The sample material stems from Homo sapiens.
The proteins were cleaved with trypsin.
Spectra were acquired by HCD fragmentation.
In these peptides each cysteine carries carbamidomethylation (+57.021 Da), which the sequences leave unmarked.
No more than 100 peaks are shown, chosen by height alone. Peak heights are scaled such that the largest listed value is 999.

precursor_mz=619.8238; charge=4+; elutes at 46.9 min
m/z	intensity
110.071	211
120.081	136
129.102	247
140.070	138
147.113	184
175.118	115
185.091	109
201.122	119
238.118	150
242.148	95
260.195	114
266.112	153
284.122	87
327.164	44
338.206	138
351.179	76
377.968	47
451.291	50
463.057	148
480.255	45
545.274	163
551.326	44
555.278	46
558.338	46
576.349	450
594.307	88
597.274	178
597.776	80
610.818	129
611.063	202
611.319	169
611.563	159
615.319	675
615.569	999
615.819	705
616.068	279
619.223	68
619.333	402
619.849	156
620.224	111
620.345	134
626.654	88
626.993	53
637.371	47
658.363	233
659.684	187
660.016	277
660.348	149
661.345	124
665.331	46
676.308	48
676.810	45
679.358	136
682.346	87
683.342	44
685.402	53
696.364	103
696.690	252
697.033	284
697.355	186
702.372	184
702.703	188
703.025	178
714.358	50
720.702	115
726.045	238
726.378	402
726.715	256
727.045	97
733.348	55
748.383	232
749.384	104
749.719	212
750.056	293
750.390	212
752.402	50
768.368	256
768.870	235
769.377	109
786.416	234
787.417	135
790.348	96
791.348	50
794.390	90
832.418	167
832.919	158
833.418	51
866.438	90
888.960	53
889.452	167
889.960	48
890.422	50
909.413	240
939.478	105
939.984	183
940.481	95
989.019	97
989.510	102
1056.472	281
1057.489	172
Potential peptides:
* QTAAQVTLKAISAHFDDSSASSLK - high, 99%
Elemental formula: C106H174N30O38
Monoisotopic mass: 2475.2605 Da
Precursor error: +2.2 ppm
Share of listed intensity explained: 57%
Bonds covered: 16 of 23
Protein: Core histone macro-H2A.2 (MACROH2A2, Q9P0M6)
Observed mass: 2475.266 Da
Ion assignments: 110.071 is imm. H, 120.081 is imm. F, 129.102 is y1-H2O, 147.113 is y1, 201.122 is VT internal, 260.195 is y2, 284.122 is b3-NH3, 555.278 is y16 3+, 597.274 is y11 2+, 597.776 is y11 2+ iso1, 615.319 is precursor-H2O 4+, 615.569 is precursor-NH3 4+, 615.819 is precursor-NH3 4+ iso1, 616.068 is precursor-NH3 4+ iso2, 626.654 is y18 3+, 626.993 is y18 3+ iso1, 659.684 is y19 3+, 660.016 is y19 3+ iso1, 660.348 is y19 3+ iso2, 676.308 is y13 2+, 676.810 is y13 2+ iso1, 679.358 is y7, 682.346 is b7-H2O, 702.372 is y20 3+, 702.703 is y20 3+ iso1, 726.045 is y21 3+, 726.378 is y21 3+ iso1, 726.715 is y21 3+ iso2, 727.045 is y21 3+ iso3, 749.719 is y22 3+, 750.056 is y22 3+ iso1, 750.390 is y22 3+ iso2, 768.368 is y15 2+, 768.870 is y15 2+ iso1, 769.377 is y15 2+ iso2, 794.390 is y8, 832.418 is y16 2+, 832.919 is y16 2+ iso1, 833.418 is y16 2+ iso2, 888.960 is y17 2+, 909.413 is y9, 939.478 is y18 2+, 939.984 is y18 2+ iso1, 940.481 is y18 2+ iso2, 989.019 is y19 2+, 1056.472 is y10